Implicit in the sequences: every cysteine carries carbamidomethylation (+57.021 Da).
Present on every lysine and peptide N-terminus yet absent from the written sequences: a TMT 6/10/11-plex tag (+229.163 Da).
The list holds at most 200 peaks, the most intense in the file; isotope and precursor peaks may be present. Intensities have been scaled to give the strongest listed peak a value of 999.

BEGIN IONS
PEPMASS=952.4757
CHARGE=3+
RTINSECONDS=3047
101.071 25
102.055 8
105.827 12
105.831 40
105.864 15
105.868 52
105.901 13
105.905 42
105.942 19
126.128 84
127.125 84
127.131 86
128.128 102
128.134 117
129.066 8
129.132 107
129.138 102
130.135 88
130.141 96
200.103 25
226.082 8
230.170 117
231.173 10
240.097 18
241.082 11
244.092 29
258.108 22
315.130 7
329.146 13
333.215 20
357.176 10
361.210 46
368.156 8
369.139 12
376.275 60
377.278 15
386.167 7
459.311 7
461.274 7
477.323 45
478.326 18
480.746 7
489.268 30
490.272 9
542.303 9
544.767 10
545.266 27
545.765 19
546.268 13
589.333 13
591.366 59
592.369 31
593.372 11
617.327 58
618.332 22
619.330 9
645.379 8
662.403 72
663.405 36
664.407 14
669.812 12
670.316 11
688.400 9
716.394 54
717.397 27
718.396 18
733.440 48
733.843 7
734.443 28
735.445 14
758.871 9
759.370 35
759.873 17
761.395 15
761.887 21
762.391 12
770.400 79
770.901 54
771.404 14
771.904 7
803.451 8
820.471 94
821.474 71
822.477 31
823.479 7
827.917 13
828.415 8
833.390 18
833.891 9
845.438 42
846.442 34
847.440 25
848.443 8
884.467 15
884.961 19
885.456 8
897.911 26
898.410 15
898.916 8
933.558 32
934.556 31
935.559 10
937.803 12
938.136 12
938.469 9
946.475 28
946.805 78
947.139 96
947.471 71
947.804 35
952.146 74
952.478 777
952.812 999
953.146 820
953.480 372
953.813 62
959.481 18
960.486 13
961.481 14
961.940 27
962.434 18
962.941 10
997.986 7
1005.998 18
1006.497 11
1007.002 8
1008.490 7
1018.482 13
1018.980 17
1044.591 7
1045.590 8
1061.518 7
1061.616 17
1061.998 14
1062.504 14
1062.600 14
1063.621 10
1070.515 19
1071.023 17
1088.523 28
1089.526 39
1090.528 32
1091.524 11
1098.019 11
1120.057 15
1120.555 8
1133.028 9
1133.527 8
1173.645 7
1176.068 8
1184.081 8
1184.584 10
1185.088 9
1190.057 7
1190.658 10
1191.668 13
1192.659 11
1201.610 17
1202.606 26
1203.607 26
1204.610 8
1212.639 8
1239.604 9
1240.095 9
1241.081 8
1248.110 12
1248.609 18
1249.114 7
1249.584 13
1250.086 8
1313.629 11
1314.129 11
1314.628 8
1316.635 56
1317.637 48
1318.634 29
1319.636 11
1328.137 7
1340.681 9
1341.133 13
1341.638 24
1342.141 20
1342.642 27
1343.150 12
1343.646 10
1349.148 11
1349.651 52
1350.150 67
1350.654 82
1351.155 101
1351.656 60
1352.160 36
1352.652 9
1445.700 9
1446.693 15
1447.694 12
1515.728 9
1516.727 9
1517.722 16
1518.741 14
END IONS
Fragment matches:
376.275	y1 +K
477.323	y2 +T
591.366	y3 +N
662.403	y4 +A
733.440	y5 +A
820.471	y6 +S
933.558	y7 +L
1061.616	y8 +Q
1212.639	y9 +E(+21.98)
770.400	y12(2+) +QAQ
827.917	y13(2+) +D
1005.998	y16(2+) +NEL
1070.515	y17(2+) +E
1120.057	y18(2+) +V
1184.081	y19(2+) +Q
1248.110	y20(2+) +Q
361.210	b1 +M
489.268	b2 +Q
617.327	b3 +Q
716.394	b4 +V
845.438	b5 +E
959.481	b6 +N
1088.523	b7 +E
1201.610	b8 +L
1316.635	b9 +D
1515.728	b11 +QA
459.311	y2-18
645.379	y4-17
803.451	y6-17
1044.591	y8-17
761.395	y12-18(2+)
761.887	y12-17(2+)
1061.518	y17-18(2+)
1061.998	y17-17(2+)
1239.604	y20-17(2+)
333.215	a1
461.274	a2
589.333	a3
688.400	a4
946.475	prec-18(3+)
946.805	prec-17(3+)
952.478	prec(3+)
200.103	int QA
226.082	int EN-18
244.092	int EN
315.130	int DQA
357.176	int QVE
101.071	Imm-Q
102.055	Imm-E
230.170	whole tag
126.128	reporter
127.125	reporter
127.131	reporter
128.128	reporter
128.134	reporter
129.132	reporter
129.138	reporter
130.135	reporter
130.141	reporter
231.173	whole tag 13C
377.278	y1 13C
478.326	y2 13C
490.272	b2 13C
592.369	y3 13C
593.372	y3 13C2
618.332	b3 13C
619.330	b3 13C2
663.405	y4 13C
664.407	y4 13C2
717.397	b4 13C
718.396	b4 13C2
734.443	y5 13C
735.445	y5 13C2
762.391	y12-17(2+) 13C
770.901	y12(2+) 13C
771.404	y12(2+) 13C2
771.904	y12(2+) 13C3
821.474	y6 13C
822.477	y6 13C2
823.479	y6 13C3
828.415	y13(2+) 13C
846.442	b5 13C
847.440	b5 13C2
848.443	b5 13C3
934.556	y7 13C
935.559	y7 13C2
947.139	prec-17(3+) 13C
947.471	prec-17(3+) 13C2
947.804	prec-17(3+) 13C3
952.812	prec(3+) 13C
953.146	prec(3+) 13C2
953.480	prec(3+) 13C3
960.486	b6 13C
961.481	b6 13C2
1006.497	y16(2+) 13C
1007.002	y16(2+) 13C2
1045.590	y8-17 13C
1062.504	y17-17(2+) 13C
1071.023	y17(2+) 13C
1120.555	y18(2+) 13C
1184.584	y19(2+) 13C
1185.088	y19(2+) 13C2
1240.095	y20-17(2+) 13C
1248.609	y20(2+) 13C
1249.114	y20(2+) 13C2
1317.637	b9 13C
1318.634	b9 13C2
1319.636	b9 13C3
1516.727	b11 13C
1517.722	b11 13C2
Match: MQQVENELDQAQEQLSAANTK and a sodium ion in place of a proton (+21.982 Da), position not fixed by the fragments [strong, 90%]
Protein: Tropomyosin (A4URH3) | Measured neutral mass: 2854.405 Da

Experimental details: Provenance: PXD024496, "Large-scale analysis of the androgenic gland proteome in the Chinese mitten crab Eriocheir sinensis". The analysed material came from Eriocheir sinensis. Conditions of this sample: material: androgenic gland. Digestion was done with trypsin. The spectra come from Q Exactive HF, and fragmentation was by HCD.